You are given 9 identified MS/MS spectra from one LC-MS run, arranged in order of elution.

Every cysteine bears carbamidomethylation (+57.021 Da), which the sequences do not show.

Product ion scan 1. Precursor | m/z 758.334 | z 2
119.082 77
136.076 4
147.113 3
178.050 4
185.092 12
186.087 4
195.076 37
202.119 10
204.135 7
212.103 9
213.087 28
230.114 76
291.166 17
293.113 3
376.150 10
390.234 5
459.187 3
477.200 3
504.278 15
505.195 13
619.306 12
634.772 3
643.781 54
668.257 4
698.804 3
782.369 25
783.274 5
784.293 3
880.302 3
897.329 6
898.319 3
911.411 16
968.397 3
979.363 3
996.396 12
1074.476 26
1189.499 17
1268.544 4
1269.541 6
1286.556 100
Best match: TQPDYEYDNVSGK
Reliability: high
Peaks accounted for:
| m/z | ion |
|---|---|
| 1286.556 | y11 |
| 230.114 | b2 |
| 643.781 | y11(2+) |
| 213.087 | b2-NH3 |
| 1074.476 | y9 |
| 782.369 | y7 |
| 291.166 | y3 |
| 1189.499 | y10 |
| 911.411 | y8 |
| 504.278 | y5 |
| 505.195 | int PDYE |
| 619.306 | y6 |
| 376.150 | int PDY |
| 202.119 | a2 |
| 212.103 | b2-H2O |
| 204.135 | y2 |
| 1269.541 | y11-H2O 13C |
| 390.234 | y4 |
| 783.274 | int PDYEYD |
| 668.257 | int PDYEY |
| 1268.544 | y11-H2O |
| 136.076 | immonium Y |
| 698.804 | y12-H2O(2+) |
| 147.113 | y1 |
| 634.772 | y11-H2O(2+) |
| 293.113 | int YE |

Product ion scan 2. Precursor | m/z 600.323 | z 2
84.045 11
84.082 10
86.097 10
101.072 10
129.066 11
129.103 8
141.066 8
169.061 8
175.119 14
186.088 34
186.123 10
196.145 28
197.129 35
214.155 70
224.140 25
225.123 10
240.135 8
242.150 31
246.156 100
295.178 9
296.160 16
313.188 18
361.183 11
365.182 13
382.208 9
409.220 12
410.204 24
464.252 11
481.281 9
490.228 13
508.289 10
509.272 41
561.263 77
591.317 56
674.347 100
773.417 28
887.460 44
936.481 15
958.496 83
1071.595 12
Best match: QLANVIAEDAR
Reliability: high
Peaks accounted for:
| m/z | ion |
|---|---|
| 674.347 | y6 |
| 246.156 | y2 |
| 958.496 | y9 |
| 561.263 | y5 |
| 214.155 | a2 |
| 591.317 | precursor-H2O(2+) |
| 887.460 | y8 |
| 509.272 | b5-NH3 |
| 186.088 | int AN |
| 242.150 | b2 |
| 773.417 | y7 |
| 224.140 | b2-H2O |
| 410.204 | b4-NH3 |
| 313.188 | b3 |
| 296.160 | b3-NH3 |
| 936.481 | b9-H2O |
| 175.119 | y1 |
| 490.228 | y4 |
| 409.220 | b4-H2O |
| 361.183 | y3 |
| 84.045 | immonium E-H2O |
| 101.072 | a1 |
| 86.097 | immonium L/I |
| 225.123 | b2-NH3 |
| 508.289 | b5-H2O |
| 295.178 | b3-H2O |

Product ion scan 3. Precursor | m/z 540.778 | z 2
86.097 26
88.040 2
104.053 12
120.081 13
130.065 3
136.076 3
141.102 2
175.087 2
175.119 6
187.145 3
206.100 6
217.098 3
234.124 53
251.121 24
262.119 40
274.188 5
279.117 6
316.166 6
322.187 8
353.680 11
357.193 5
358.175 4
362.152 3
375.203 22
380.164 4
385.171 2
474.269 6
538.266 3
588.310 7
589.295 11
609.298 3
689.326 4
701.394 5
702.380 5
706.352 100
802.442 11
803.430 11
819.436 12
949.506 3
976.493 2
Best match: NFIPASEFR
Reliability: high
Peaks accounted for:
| m/z | ion |
|---|---|
| 706.352 | y6 |
| 234.124 | a2 |
| 262.119 | b2 |
| 86.097 | immonium L/I |
| 375.203 | b3 |
| 120.081 | immonium F |
| 819.436 | y7 |
| 353.680 | y6(2+) |
| 322.187 | y2 |
| 175.119 | y1 |
| 357.193 | b3-H2O |
| 358.175 | b3-NH3 |
| 689.326 | y6-NH3 |
| 609.298 | y5 |
| 538.266 | y4 |
| 385.171 | int PASE |
Likely also present: MFTINAEVR, 2+, precursor 540.78. Ions: y2 274.188, b2 279.117, b3 380.164, y4 474.269, y5 588.310, y6 701.394, y7 802.442, y8 949.506

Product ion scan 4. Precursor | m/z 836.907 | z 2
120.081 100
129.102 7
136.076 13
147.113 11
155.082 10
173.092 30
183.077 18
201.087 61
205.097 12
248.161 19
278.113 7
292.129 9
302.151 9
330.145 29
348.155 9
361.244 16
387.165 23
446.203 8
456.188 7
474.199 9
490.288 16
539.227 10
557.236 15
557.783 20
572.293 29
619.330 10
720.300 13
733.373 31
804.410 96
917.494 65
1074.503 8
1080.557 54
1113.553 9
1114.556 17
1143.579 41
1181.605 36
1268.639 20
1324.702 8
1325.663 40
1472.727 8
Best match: EAFGSTYIANEELTK
Reliability: high
Peaks accounted for:
| m/z | ion |
|---|---|
| 120.081 | immonium F |
| 804.410 | y7 |
| 917.494 | y8 |
| 201.087 | b2 |
| 1080.557 | y9 |
| 1325.663 | y12 |
| 1181.605 | y10 |
| 733.373 | y6 |
| 173.092 | a2 |
| 330.145 | b3-H2O |
| 387.165 | b4-H2O |
| 1268.639 | y11 |
| 248.161 | y2 |
| 183.077 | b2-H2O |
| 490.288 | y4 |
| 361.244 | y3 |
| 136.076 | immonium Y |
| 205.097 | int FG |
| 147.113 | y1 |
| 619.330 | y5 |
| 474.199 | b5-H2O |
| 292.129 | int FGS |
| 348.155 | b3 |
| 1472.727 | y13 |
| 129.102 | y1-H2O |

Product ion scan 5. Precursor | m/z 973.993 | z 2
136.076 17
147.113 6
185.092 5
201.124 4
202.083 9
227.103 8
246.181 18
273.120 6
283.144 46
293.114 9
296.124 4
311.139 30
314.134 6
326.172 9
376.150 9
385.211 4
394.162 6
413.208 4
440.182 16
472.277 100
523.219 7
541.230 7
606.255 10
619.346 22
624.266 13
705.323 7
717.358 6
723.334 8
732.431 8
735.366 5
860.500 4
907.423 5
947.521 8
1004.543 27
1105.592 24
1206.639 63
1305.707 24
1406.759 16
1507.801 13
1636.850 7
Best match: FYETTVTTGSQLFPEVK
Reliability: high
Peaks accounted for:
| m/z | ion |
|---|---|
| 472.277 | y4 |
| 1206.639 | y11 |
| 283.144 | a2 |
| 311.139 | b2 |
| 1004.543 | y9 |
| 1105.592 | y10 |
| 1305.707 | y12 |
| 619.346 | y5 |
| 246.181 | y2 |
| 136.076 | immonium Y |
| 440.182 | b3 |
| 1406.759 | y13 |
| 1507.801 | y14 |
| 624.266 | b5-H2O |
| 293.114 | int YE |
| 376.150 | int YET-H2O |
| 326.172 | int PEV |
| 723.334 | b6-H2O |
| 947.521 | y8 |
| 227.103 | int PE |
| 732.431 | y6 |
| 541.230 | b4 |
| 1636.850 | y15 |
| 523.219 | b4-H2O |
| 273.120 | int GSQ |
| 147.113 | y1 |
| 394.162 | int YET |
| 201.124 | int TV |

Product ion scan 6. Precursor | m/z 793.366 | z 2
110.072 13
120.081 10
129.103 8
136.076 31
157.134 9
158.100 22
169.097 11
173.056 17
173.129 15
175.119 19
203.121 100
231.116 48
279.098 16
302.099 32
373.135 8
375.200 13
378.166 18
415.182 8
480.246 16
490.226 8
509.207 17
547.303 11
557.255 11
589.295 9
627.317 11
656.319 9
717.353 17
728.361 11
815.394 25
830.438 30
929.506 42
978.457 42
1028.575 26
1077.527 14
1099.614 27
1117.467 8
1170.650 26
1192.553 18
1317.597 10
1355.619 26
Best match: MVYDVYSTFGFEK
Reliability: high
Peaks accounted for:
| m/z | ion |
|---|---|
| 203.121 | a2 |
| 231.116 | b2 |
| 978.457 | y8 |
| 136.076 | immonium Y |
| 1355.619 | y11 |
| 815.394 | y7 |
| 1192.553 | y10 |
| 378.166 | int VYD |
| 509.207 | b4 |
| 480.246 | y4 |
| 279.098 | int YD |
| 1077.527 | y9 |
| 728.361 | y6 |
| 627.317 | y5 |
| 120.081 | immonium F |
| 129.103 | y1-H2O |
Likely also present: GDEIAAVVLQVDAER, 2+, precursor 792.92. Ions: b2 173.056, y1 175.119, b3 302.099, y3 375.200, b4 415.182, y4 490.226, b6 557.255, y5 589.295, b7 656.319, y6 717.353, y7 830.438, y8 929.506, y9 1028.575, y10 1099.614, y11 1170.650

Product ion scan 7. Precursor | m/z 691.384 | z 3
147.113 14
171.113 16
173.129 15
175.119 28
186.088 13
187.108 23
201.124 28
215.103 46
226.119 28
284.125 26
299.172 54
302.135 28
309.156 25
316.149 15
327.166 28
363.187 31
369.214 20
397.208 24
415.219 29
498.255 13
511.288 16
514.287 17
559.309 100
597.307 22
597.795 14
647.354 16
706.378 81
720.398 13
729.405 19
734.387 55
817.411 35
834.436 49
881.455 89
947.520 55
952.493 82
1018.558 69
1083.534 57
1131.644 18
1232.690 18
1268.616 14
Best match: VDSLVTPQTLAIQFPVSEK
Reliability: high
Peaks accounted for:
| m/z | ion |
|---|---|
| 559.309 | y5 |
| 706.378 | y6 |
| 1018.558 | y9 |
| 947.520 | y8 |
| 834.436 | y7 |
| 215.103 | b2 |
| 817.411 | y7-NH3 |
| 363.187 | y3 |
| 415.219 | b4 |
| 302.135 | b3 |
| 201.124 | int SL |
| 226.119 | int PQ |
| 327.166 | int TPQ |
| 284.125 | b3-H2O |
| 309.156 | int TPQ-H2O |
| 397.208 | b4-H2O |
| 187.108 | a2 |
| 729.405 | y13(2+) |
| 1131.644 | y10 |
| 1232.690 | y11 |
| 514.287 | b5 |
| 511.288 | int PQTLA |
| 173.129 | int SL-CO |
| 316.149 | int DSL |
| 147.113 | y1 |
| 720.398 | y13-H2O(2+) |

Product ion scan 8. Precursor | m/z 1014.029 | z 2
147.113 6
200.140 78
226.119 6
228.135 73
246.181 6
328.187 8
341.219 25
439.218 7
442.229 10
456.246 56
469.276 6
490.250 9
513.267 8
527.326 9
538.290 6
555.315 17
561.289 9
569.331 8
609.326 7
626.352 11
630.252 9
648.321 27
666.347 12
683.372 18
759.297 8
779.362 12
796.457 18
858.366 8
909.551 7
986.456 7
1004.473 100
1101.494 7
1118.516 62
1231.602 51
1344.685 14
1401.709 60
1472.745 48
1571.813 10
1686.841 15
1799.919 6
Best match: NILDVAGLLNPQMSADEVK
Reliability: high
Peaks accounted for:
| m/z | ion |
|---|---|
| 1004.473 | y9 |
| 200.140 | a2 |
| 228.135 | b2 |
| 1118.516 | y10 |
| 1401.709 | y13 |
| 456.246 | b4 |
| 1231.602 | y11 |
| 1472.745 | y14 |
| 648.321 | y6 |
| 341.219 | b3 |
| 796.457 | b8 |
| 683.372 | b7 |
| 555.315 | b5 |
| 1686.841 | y16 |
| 1344.685 | y12 |
| 666.347 | b7-NH3 |
| 779.362 | y7 |
| 626.352 | b6 |
| 1571.813 | y15 |
| 527.326 | a5 |
| 630.252 | int PQMSAD |
| 490.250 | y4 |
| 561.289 | y5 |
| 328.187 | int LDV |
| 439.218 | b4-NH3 |
| 609.326 | b6-NH3 |
| 1101.494 | y10-NH3 |
| 986.456 | y9-H2O |
| 909.551 | b9 |
| 1799.919 | y17 |
| 246.181 | y2 |
| 538.290 | b5-NH3 |
| 226.119 | int PQ |
| 147.113 | y1 |

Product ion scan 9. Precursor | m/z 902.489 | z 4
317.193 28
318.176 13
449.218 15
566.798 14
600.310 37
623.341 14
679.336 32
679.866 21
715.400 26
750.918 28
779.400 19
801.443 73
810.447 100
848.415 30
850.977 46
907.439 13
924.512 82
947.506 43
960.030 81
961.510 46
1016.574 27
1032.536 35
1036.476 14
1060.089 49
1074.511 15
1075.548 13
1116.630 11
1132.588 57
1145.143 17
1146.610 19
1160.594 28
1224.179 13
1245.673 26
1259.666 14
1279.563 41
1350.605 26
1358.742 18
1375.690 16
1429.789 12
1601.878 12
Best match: KNLTFEDIAQGTGLSLAFVTAALLGQHPLPADAAR
Reliability: high
Peaks accounted for:
| m/z | ion |
|---|---|
| 810.447 | y8 |
| 924.512 | y18(2+) |
| 960.030 | y19(2+) |
| 801.443 | y16(2+) |
| 1132.588 | y11 |
| 1060.089 | y21(2+) |
| 850.977 | y17(2+) |
| 947.506 | y9 |
| 600.310 | y6 |
| 1032.536 | b9 |
| 679.336 | b13-H2O(2+) |
| 848.415 | b7 |
| 1160.594 | b10 |
| 317.193 | y3 |
| 750.918 | y15(2+) |
| 1016.574 | y20(2+) |
| 715.400 | y14(2+) |
| 1245.673 | y12 |
| 779.400 | b15-H2O(2+) |
| 1145.143 | y23(2+) |
| 1375.690 | b13 |
| 623.341 | y12(2+) |
| 566.798 | y11(2+) |
| 1224.179 | y25(2+) |
| 1601.878 | y16 |
| 1429.789 | y14 |
| 1116.630 | y22(2+) |
Likely also present: VTWVSSVDEALAVAGDAEEVMVMGGGK, 3+, precursor 903.11. Ions: y4 318.176, y5 449.218, y9 907.439, y10 1036.476, b10 1074.511, y13 1279.563, y14 1350.605

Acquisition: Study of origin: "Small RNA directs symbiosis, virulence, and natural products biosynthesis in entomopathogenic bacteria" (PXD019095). The sample was prepared from Photorhabdus laumondii. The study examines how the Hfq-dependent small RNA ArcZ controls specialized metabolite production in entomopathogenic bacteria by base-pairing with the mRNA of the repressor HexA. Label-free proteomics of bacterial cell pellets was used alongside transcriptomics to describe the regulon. Protease used: trypsin. Acquisition instrument: Q Exactive.